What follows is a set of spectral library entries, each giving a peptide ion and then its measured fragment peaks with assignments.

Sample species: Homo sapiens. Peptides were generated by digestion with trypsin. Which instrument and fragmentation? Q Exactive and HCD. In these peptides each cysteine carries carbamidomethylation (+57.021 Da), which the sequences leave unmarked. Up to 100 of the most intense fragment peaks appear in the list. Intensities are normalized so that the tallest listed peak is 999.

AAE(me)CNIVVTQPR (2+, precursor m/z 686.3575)
101.071	103	Q immonium
102.055	57	?
110.072	84	?
115.087	88	a2
116.071	607	?
120.081	28	?
126.055	32	?
129.102	233	?
130.086	33	?
133.043	99	C(cam) immonium
136.076	599	?
141.066	24	?
141.102	195	?
143.082	93	b2
143.118	30	?
147.113	78	?
149.023	91	?
149.045	50	?
158.093	22	y1-NH3
161.092	83	?
167.055	108	?
169.097	131	?
175.119	119	y1
181.061	25	?
185.128	22	?
187.108	25	?
187.144	624	?
200.140	61	?
201.124	22	?
207.113	292	?
215.103	22	?
215.139	168	?
225.043	94	?
226.043	26	?
235.108	185	?
239.095	152	?
241.087	25	?
255.145	162	y2-NH3
258.156	24	?
272.172	253	y2
275.080	141	?
285.010	35	?
286.140	182	b3
299.061	65	?
303.167	77	?
304.096	88	?
309.118	32	?
350.135	30	?
355.070	157	?
357.067	112	?
359.029	332	?
361.027	256	?
362.025	24	?
375.131	28	int(AE(me)C)
386.113	25	?
387.198	23	?
388.166	31	int(CNI)
400.128	67	int(E(me)CN-H2O)
400.230	87	y3
418.138	31	int(E(me)CN)
420.991	22	?
429.091	107	?
429.282	25	?
430.089	123	?
431.088	165	?
452.179	80	?
501.279	269	y4
531.223	26	int(E(me)CNI)
543.187	71	b5-NH3
579.262	29	?
592.313	32	?
600.347	467	y5
601.285	55	?
601.364	37	?
601.797	88	?
673.298	28	b6
699.415	999	y6
707.332	29	?
757.378	61	?
812.499	216	y7
821.377	72	?
827.435	31	?
849.400	22	?
881.912	57	?
890.919	85	?
891.427	116	?
909.511	24	y8-NH3
922.920	61	?
926.541	353	y8
934.464	33	?
956.471	34	?
1020.469	25	?
1072.520	56	?
1086.570	212	y9
1093.531	59	?
1136.513	32	?
1194.582	27	?
1201.575	80	?
1202.596	101	?
1229.623	34	y10
Reliability: 0.90

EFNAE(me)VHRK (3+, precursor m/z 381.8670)
102.055	62	a1
110.071	167	H immonium
112.087	22	R-NH3 immonium
113.071	17	?
115.087	12	?
116.071	249	?
120.081	999	F immonium
129.102	149	y1-H2O
130.086	44	y1-NH3
141.065	56	?
143.118	23	?
147.113	52	y1
155.081	60	?
158.092	159	?
169.061	16	?
169.133	13	?
175.118	116	?
186.090	174	?
187.108	87	int(AE(me)-CO)
197.128	24	?
200.139	17	?
203.119	17	?
215.102	79	int(AE(me))
215.138	21	?
220.639	70	y3²⁺
231.112	748	?
249.123	88	a2
259.108	76	b2-H2O
262.118	42	int(FN)
270.174	64	y4²⁺
277.140	23	?
284.124	37	?
294.166	13	int(HR)
303.212	45	y2
312.118	53	?
312.178	55	?
313.174	13	?
318.168	16	?
325.689	24	?
328.130	13	?
329.143	75	int(NAE(me))
332.699	80	y5-H2O²⁺
341.703	56	y5²⁺
346.190	19	?
358.205	15	?
373.149	47	b3-H2O
377.221	195	y6²⁺
411.245	53	?
417.219	68	?
423.247	15	y3-NH3
425.729	300	y7-NH3²⁺
434.243	153	y7²⁺
439.725	77	?
440.274	232	y3
450.260	14	?
479.254	20	?
499.264	19	y8-NH3²⁺
539.341	184	y4
549.323	63	?
554.305	41	?
682.397	114	y5
722.350	14	?
753.431	17	y6
763.418	24	?
Reliability: 0.90